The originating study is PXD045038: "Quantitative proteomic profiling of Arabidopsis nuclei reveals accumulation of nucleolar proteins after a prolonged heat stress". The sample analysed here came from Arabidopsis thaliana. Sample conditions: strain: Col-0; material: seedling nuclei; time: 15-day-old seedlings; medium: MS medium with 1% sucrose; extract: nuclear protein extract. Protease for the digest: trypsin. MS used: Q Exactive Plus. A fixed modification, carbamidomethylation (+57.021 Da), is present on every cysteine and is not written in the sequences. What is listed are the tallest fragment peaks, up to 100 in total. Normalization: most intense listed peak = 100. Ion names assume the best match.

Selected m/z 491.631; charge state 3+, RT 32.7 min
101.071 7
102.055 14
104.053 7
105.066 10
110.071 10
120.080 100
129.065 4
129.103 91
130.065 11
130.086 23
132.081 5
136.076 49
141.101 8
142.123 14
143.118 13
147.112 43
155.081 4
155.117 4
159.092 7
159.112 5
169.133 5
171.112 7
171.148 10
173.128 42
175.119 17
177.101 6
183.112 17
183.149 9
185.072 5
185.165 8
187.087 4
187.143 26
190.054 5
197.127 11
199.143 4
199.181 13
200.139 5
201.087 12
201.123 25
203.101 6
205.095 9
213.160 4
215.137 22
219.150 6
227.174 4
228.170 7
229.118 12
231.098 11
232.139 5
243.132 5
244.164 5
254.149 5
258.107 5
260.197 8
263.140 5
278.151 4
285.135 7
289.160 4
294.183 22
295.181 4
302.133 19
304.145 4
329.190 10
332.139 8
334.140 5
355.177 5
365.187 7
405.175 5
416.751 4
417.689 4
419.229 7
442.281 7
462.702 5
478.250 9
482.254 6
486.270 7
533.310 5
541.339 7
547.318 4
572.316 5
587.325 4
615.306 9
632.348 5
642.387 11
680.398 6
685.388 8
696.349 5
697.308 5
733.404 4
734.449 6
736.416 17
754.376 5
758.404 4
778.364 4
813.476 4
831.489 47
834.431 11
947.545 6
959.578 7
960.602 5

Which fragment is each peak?
y1 +K	147.112
y2 +I	260.197
y6	734.449
y7 +P	831.489
y8 +K	959.578
y12++	680.398
b2 +IT	215.137
b6	642.387
y1-H2O	129.103
y1-NH3	130.086
y7-H2O	813.476
b2-H2O	197.127
a2	187.143
int TEA	302.133
int PPTLYI	685.388
E immonium	102.055
Y immonium	136.076

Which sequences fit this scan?
ITEAVKPPTLYIK (confidence 99%)

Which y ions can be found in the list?
y1, y2, y6, y7, y8 and y12.

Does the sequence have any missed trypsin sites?
The peptide contains none.